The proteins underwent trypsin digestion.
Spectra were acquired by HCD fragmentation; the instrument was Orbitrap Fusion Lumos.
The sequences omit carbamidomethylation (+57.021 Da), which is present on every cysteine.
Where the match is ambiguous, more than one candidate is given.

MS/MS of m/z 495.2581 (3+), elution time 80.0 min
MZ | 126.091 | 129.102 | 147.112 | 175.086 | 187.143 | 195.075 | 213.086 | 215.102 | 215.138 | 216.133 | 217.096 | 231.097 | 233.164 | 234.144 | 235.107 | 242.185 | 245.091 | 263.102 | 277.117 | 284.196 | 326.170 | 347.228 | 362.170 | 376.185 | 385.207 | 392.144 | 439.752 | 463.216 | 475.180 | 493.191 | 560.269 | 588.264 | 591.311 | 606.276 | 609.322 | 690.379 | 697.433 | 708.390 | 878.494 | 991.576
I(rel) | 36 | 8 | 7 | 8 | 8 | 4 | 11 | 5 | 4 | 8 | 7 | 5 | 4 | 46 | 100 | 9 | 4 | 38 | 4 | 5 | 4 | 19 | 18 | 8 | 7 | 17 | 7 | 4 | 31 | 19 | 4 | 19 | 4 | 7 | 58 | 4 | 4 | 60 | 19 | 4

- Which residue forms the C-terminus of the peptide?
  Lysine [K].

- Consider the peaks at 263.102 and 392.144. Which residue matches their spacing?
  Taking the difference yields 129.042, in agreement with glutamate (E), residue mass 129.043.

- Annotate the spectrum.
  y1 (147.112), y2 (234.144), y3 (347.228), y5 (609.322), y6 (708.390), y7 (878.494), y7^2 (439.752), y8 (991.576), b2 (263.102), b3 (392.144), b4 (493.191), b5 (606.276), y1-H2O (129.102), y2-H2O (216.133), y5-H2O (591.311), y6-H2O (690.379), b2-H2O (245.091), b4-H2O (475.180), b5-H2O (588.264), b9-H2O^2 (560.269), a2 (235.107), internal TL-CO (187.143), internal ET-H2O (213.086), internal VD (215.102), internal TL (215.138), internal ET (231.097), internal FE (277.117), internal LK[+42.0106] (284.196), internal VDF (362.170), internal DFL (376.185), internal K[+42.0106]VD (385.207), internal DFLS (463.216), imm(K(ac)-NH3) (126.091)

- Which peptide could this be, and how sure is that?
  DFETLK[+42.0106]VDFLSK
Est. probability: 0.90

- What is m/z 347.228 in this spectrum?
  The peak at m/z 347.228 belongs to y3, i.e. the last 3 residues (LSK), charge 1+.